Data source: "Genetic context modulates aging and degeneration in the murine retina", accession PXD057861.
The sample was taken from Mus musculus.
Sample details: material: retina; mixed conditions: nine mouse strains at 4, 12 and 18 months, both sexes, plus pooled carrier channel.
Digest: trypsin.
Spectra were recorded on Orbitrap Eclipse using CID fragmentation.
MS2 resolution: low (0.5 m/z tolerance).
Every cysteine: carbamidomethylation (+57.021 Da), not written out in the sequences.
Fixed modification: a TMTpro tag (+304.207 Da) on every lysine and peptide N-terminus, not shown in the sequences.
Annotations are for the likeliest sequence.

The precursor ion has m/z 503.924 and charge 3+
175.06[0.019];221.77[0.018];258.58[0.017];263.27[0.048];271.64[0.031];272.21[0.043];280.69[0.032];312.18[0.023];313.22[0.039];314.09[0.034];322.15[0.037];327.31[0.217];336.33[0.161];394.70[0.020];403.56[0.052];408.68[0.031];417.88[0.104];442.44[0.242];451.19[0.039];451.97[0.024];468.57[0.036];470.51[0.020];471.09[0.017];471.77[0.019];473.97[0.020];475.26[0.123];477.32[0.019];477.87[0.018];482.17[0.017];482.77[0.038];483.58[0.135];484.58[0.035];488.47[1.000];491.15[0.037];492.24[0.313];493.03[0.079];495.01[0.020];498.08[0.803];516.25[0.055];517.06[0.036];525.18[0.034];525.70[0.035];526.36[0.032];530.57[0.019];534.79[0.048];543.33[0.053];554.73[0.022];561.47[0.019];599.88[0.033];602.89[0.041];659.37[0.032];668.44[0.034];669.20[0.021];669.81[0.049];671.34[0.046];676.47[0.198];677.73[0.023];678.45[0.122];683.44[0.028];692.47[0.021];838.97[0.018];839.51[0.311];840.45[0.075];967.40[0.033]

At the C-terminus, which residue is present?
Residue: arginine (R).

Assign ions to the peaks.
516.25: y(4); 676.47: y(5); 839.51: y(6); 967.40: y(7); 534.79: y(8) 2+; 442.44: b(1); 543.33: b(2); 671.34: b(3); 336.33: b(3) 2+; 417.88: b(4) 2+; 668.44: b(8) 2+; 475.26: y(7)-H2O 2+; 327.31: b(3)-H2O 2+; 840.45: y(6) iso1

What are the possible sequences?
1) HTQYCNNIR	very high, 99%

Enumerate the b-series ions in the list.
b1, b2, b3, b4 and b8.